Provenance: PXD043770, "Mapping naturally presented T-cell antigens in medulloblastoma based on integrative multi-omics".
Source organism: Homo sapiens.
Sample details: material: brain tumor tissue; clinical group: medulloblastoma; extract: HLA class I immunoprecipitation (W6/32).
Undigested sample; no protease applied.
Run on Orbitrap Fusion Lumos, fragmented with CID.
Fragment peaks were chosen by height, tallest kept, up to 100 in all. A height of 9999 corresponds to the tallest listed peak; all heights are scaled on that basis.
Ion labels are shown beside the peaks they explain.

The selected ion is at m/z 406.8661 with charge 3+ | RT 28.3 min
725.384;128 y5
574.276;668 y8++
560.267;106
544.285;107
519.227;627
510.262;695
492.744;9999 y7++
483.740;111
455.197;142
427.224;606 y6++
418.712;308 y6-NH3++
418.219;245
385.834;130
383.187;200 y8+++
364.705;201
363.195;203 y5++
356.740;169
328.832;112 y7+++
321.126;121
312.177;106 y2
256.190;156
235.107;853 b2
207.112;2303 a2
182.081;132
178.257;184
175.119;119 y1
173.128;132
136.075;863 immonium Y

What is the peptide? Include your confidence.
AYMQYIHHR - almost certain